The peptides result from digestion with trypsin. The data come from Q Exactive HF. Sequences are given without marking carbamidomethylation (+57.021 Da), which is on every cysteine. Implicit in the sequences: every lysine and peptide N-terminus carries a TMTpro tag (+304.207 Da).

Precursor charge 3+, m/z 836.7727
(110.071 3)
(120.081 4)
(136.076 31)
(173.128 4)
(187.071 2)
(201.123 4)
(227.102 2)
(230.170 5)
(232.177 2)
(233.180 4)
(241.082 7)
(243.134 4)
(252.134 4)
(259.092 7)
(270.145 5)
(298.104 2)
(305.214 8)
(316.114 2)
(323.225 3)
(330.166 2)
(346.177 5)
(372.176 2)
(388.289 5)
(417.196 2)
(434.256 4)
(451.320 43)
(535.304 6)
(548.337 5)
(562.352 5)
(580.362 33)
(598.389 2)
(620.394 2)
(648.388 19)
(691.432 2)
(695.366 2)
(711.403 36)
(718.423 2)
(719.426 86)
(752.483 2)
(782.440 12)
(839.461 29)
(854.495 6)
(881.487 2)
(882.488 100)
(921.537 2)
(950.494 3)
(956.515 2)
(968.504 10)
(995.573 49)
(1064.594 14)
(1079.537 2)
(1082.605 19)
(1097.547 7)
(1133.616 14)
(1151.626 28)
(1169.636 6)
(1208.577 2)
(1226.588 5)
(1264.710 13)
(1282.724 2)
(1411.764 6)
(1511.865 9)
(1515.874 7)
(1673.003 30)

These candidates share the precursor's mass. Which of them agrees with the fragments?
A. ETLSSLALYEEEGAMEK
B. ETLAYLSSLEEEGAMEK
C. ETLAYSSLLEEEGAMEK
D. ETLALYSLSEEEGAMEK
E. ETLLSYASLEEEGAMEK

Select B (ETLAYLSSLEEEGAMEK). Count the b and y ions that match: 13 for A, 18 for B, 16 for C, 16 for D and 15 for E.

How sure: high
Fragment ions: y(1) = 451.320, y(2) = 580.362, y(3) = 711.403, y(4) = 782.440, y(5) = 839.461, y(6) = 968.504, y(7) = 1097.547, y(8) = 1226.588, b(1) = 434.256, b(2) = 535.304, b(3) = 648.388, b(4) = 719.426, b(5) = 882.488, b(6) = 995.573, b(7) = 1082.605, b(8) = 1169.636, b(9) = 1282.724, b(10) = 1411.764, y(2)-H2O = 562.352, y(6)-H2O = 950.494, y(7)-H2O = 1079.537, y(8)-H2O = 1208.577, b(7)-H2O = 1064.594, b(8)-H2O = 1151.626, b(9)-H2O = 1264.710, a(3) = 620.394, a(4) = 691.432, a(5) = 854.495, internal-LS-CO = 173.128, internal-EG = 187.071, internal-LS = 201.123, internal-EE-H2O = 241.082, internal-LE = 243.134, internal-EE = 259.092, internal-EEG-H2O = 298.104, internal-EEG = 316.114, internal-SLE = 330.166, internal-LEE = 372.176, internal-SSLE = 417.196, imm(Y) = 136.076, whole tag = 305.214